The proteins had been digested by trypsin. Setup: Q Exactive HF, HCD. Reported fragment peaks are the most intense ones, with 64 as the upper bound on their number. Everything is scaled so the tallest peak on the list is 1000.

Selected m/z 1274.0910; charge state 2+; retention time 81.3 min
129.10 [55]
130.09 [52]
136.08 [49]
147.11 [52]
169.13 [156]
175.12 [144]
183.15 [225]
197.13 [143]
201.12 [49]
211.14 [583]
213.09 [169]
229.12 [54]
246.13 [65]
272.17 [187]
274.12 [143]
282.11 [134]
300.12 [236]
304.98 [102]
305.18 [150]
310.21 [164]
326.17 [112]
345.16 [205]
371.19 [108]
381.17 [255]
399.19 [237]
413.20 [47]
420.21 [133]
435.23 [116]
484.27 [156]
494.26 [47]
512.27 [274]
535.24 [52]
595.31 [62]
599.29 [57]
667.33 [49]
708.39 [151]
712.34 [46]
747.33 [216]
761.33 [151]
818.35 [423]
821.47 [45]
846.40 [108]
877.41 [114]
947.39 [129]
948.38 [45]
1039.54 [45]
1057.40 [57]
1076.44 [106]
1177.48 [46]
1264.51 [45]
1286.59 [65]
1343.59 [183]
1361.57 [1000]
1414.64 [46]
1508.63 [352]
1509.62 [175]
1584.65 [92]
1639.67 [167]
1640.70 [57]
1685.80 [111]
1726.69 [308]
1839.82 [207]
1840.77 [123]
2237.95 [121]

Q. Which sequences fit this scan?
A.
1) LPVPDSVLSMFPSTEEGPEDDSAK [very strong, 99%]

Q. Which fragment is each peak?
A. {"129.10": "y1-H2O", "130.09": "y1-NH3", "147.11": "y1", "169.13": "internal PV-CO", "183.15": "a2", "197.13": "internal PV", "201.12": "y2-NH3", "211.14": "b2", "213.09": "internal PD", "282.11": "internal PDS-H2O", "300.12": "internal PDS", "305.18": "y3", "310.21": "b3", "399.19": "internal VPDS", "420.21": "y4", "512.27": "internal PDSVL", "535.24": "y5", "595.31": "internal PVPDSV", "708.39": "b7", "761.33": "y7", "818.35": "y8", "821.47": "b8", "947.39": "y9", "1039.54": "b10", "1076.44": "y10", "1177.48": "y11", "1264.51": "y12", "1361.57": "y13", "1508.63": "y14", "1639.67": "y15", "1726.69": "y16", "1839.82": "y17", "2237.95": "y21"}

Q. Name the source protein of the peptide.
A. U6 snRNA phosphodiesterase 1 (Usb1, Q91W78), residues 45 to 68.

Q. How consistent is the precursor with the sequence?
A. Compared with the calculated m/z (1274.0940), the error amounts to -2.3 ppm.